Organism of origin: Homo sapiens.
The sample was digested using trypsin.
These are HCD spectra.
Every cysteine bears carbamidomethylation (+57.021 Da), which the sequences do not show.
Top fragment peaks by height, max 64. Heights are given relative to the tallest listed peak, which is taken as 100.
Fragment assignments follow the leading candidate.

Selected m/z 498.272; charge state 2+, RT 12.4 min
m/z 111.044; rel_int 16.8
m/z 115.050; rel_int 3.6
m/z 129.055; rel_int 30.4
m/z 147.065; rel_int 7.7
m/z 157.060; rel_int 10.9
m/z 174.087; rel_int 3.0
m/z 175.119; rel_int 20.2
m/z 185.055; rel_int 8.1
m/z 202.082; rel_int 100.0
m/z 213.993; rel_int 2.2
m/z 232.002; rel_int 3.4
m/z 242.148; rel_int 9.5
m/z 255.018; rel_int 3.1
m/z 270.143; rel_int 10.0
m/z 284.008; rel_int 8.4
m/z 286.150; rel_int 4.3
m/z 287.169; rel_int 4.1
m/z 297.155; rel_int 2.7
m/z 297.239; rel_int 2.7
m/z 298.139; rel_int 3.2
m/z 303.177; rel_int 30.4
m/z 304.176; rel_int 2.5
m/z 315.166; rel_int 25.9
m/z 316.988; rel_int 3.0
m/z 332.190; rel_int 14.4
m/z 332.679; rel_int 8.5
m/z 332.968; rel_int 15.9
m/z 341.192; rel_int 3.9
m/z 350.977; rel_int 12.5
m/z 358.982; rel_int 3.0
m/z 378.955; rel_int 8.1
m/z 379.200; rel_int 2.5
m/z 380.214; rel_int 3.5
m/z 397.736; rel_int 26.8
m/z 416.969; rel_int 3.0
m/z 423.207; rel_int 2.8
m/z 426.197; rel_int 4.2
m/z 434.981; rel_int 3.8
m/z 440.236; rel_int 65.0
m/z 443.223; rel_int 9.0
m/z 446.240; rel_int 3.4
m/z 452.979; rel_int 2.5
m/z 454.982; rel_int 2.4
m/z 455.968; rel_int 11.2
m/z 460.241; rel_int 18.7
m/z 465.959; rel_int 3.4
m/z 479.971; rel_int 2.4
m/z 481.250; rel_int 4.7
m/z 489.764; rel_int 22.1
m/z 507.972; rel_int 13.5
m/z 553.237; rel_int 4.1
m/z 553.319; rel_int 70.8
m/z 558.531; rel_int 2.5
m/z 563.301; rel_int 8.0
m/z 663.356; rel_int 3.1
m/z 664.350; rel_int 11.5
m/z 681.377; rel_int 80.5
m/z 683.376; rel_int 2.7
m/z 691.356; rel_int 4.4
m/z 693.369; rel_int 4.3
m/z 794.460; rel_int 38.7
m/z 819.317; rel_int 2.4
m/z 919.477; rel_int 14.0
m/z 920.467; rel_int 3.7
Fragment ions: y1 at 175.119; y2 at 303.177; y3 at 440.236; y4 at 553.319; y5 at 681.377; y5++ at 341.192; y6 at 794.460; y6++ at 397.736; b2 at 202.082; b3 at 315.166; b4 at 443.223; b6 at 693.369; y2-NH3 at 286.150; y3-NH3 at 423.207; y5-NH3 at 664.350; y5-NH3++ at 332.679; y7-NH3++ at 446.240; b2-NH3 at 185.055; b3-H2O at 297.155; b3-NH3 at 298.139; b4-NH3 at 426.197; a2 at 174.087; a3 at 287.169; precursor-NH3++ at 489.764; internal LQ at 242.148
Candidate peptides:
  SNLQIHQR: almost certain, 99%
Modified residues: none
Theoretical neutral mass: 994.5308 Da
Explained intensity: 67%
Observed mass: 994.529 Da